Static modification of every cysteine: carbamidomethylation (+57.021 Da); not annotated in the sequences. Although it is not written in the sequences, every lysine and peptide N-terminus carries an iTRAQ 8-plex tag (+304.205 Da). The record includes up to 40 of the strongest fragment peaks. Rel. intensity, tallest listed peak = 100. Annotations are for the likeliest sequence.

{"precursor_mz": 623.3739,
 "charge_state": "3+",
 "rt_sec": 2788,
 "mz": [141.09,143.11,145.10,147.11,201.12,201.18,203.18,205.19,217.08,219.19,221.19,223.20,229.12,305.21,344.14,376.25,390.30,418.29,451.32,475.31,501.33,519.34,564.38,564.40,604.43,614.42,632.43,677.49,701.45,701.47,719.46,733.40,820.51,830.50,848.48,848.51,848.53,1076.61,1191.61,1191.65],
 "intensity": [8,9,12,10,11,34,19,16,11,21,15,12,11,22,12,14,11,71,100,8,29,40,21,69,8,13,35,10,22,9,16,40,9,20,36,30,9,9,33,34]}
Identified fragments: y1 at 451.32; y2 at 564.40; y3 at 677.49; b1 at 418.29; b2 at 519.34; b3 at 632.43; b4 at 719.46; b7 at 1076.61; b8 at 1191.65; b2-18 at 501.33; b3-18 at 614.42; b4-18 at 701.45; b5-18 at 830.50; a1 at 390.30; a3 at 604.43; LS internal at 201.12; LD internal at 229.12; LDD internal at 344.14; intact tag at 305.21
Sequence: LTLSELDDIIK
Probability correct: 99%
Formula: C70[13C]14H146N18[15N]2O26
Calculated mass: 1867.1128 Da
Precursor error: -6.9 ppm
Explained intensity: 59%
Taxon: Felis catus

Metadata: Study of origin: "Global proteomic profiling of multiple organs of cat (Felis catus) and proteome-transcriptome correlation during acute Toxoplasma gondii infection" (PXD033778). The sample was sourced from Felis catus. Sample conditions: time: 7 days post-infection. Peptides were generated by digestion with trypsin. The mass spectrometer used for acquisition was TripleTOF 5600.